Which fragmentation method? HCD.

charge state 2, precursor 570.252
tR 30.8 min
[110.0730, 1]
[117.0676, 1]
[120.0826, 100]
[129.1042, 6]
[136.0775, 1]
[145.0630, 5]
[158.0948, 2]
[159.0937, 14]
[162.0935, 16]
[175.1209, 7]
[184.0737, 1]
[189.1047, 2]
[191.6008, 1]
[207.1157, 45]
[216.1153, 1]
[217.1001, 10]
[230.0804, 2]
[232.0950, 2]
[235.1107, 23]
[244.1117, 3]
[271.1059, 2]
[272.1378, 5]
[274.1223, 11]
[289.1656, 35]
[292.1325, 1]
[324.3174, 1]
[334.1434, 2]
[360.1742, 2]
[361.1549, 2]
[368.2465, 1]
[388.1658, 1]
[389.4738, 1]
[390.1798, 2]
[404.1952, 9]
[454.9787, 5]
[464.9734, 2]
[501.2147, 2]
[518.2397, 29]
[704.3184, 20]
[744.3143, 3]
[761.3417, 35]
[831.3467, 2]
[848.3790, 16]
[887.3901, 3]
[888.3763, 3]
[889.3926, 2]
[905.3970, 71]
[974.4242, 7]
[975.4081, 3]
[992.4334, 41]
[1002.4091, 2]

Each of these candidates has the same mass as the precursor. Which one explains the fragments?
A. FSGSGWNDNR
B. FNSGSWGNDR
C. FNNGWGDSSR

A, namely FSGSGWNDNR. Number of matched b and y ions: 11 for A, 3 for B and 2 for C.

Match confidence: firm, 99%
Assigned peaks: SG-CO internal at 117.0676, F immonium at 120.0826, SG internal at 145.0630, y(1)-NH3+ at 158.0948, W immonium at 159.0937, y(1)+ at 175.1209, a(2)+ at 207.1157, GW-CO internal at 216.1153, b(2)-H2O+ at 217.1001, ND internal at 230.0804, SGS internal at 232.0950, b(2)+ at 235.1107, GW internal at 244.1117, y(2)-NH3+ at 272.1378, b(3)-H2O+ at 274.1223, y(2)+ at 289.1656, b(3)+ at 292.1325, b(4)-H2O+ at 361.1549, GSGW internal at 388.1658, y(3)+ at 404.1952, y(4)-NH3+ at 501.2147, y(4)+ at 518.2397, y(5)+ at 704.3184, y(6)-NH3+ at 744.3143, y(6)+ at 761.3417, y(7)-NH3+ at 831.3467, y(7)+ at 848.3790, y(8)-H2O+ at 887.3901, y(8)-NH3+ at 888.3763, y(8)+ at 905.3970, y(9)-H2O+ at 974.4242, y(9)-NH3+ at 975.4081, y(9)+ at 992.4334